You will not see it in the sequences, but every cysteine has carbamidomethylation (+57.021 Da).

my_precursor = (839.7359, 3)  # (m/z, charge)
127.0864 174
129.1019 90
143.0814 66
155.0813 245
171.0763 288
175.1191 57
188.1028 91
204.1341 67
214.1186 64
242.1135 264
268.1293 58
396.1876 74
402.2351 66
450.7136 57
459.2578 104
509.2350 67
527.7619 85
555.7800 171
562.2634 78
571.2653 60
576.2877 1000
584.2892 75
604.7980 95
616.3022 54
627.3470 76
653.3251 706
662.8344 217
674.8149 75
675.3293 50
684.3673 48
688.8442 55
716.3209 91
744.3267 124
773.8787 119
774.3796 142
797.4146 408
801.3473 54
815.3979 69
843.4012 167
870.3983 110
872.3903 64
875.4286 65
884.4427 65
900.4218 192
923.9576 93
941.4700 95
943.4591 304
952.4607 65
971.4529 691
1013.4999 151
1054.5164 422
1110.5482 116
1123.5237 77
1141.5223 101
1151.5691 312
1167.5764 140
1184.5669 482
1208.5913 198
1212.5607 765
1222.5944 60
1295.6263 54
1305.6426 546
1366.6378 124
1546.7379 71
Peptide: GDRGETGAVGAP(ox)GAPGPP(ox)GSP(ox)GPAGPTGK (0.75) or something else (0.25)
Measured neutral mass: 2516.186 Da
Ion assignments: 127.0864 is internal PG-28 | 129.1019 is y1-18 | 143.0814 is internal P(ox)G-28 | 155.0813 is internal PG | 171.0763 is internal P(ox)G | 204.1341 is y2 | 242.1135 is internal GAP(ox) | 268.1293 is internal GPP(ox) | 396.1876 is internal P(ox)GAPG | 402.2351 is y4 | 450.7136 is b10^2 | 459.2578 is y5 | 509.2350 is internal PGPP(ox)GS | 527.7619 is y12^2 | 562.2634 is b13-18^2 | 571.2653 is b13^2 | 576.2877 is y13^2 | 604.7980 is y14^2 | 627.3470 is y7 | 653.3251 is y15^2 | 674.8149 is b16-18^2 | 684.3673 is y8 | 688.8442 is y16^2 | 744.3267 is b8 | 773.8787 is y18^2 | 774.3796 is y18^2 M+1 | 797.4146 is y9 | 815.3979 is a9 | 843.4012 is b9 | 884.4427 is y10 | 900.4218 is b10 | 941.4700 is y11 | 943.4591 is a11 | 971.4529 is b11 | 1054.5164 is y12 | 1141.5223 is b13 | 1151.5691 is y13 | 1184.5669 is a14 | 1208.5913 is y14 | 1212.5607 is b14 | 1305.6426 is y15 | 1366.6378 is b16 | 1546.7379 is y18

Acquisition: The analysed material came from Homo sapiens. The protein sample was treated with trypsin for digestion. Fragment spectra were generated by HCD and measured on Q Exactive HF.